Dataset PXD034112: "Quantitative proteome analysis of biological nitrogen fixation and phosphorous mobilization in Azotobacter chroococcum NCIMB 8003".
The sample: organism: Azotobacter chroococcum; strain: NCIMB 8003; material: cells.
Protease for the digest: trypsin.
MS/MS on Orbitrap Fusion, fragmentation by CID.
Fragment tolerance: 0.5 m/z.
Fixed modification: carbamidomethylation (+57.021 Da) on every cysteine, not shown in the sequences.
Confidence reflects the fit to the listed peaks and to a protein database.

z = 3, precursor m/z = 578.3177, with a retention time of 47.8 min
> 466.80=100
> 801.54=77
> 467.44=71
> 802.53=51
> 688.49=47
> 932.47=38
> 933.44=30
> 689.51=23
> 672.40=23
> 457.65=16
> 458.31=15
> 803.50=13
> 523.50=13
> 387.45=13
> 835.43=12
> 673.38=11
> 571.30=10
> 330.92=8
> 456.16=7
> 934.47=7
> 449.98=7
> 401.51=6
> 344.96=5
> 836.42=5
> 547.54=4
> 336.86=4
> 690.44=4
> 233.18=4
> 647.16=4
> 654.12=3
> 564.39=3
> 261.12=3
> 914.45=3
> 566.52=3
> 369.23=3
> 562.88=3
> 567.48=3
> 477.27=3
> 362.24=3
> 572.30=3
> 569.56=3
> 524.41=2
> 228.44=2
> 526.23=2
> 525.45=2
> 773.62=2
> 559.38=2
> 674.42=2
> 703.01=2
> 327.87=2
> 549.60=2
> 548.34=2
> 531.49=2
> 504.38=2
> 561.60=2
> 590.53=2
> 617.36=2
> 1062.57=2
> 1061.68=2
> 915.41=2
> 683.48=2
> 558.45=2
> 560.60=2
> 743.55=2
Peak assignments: 369.23 = y3 +HGR | 571.30 = y5 +DS | 672.40 = y6 +T | 835.43 = y7 +Y | 932.47 = y8 +P | 466.80 = y8++ | 523.50 = y9++ +L | 504.38 = b4 | 688.49 = b6 +AL | 801.54 = b7 +L | 401.51 = b7++ | 449.98 = b8++ +P | 1061.68 = b9 +Y | 531.49 = b9++ | 914.45 = y8-H2O | 572.30 = y5 isotope | 673.38 = y6 isotope | 689.51 = b6 isotope | 802.53 = b7 isotope | 836.42 = y7 isotope | 915.41 = y8-H2O isotope
Leading candidate: ARYLALLPYTDSHGR 99%
Elemental formula: C78H121N23O22 | Monoisotopic mass: 1731.9057 Da | Precursor mass error: +14.8 ppm | Explained intensity: 62% | Bond coverage: 7 of 14 | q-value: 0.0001 | Neutral mass: 1731.931 Da | Order taken from the database: A1-L4, A5-L6, D11-S12, H13-R15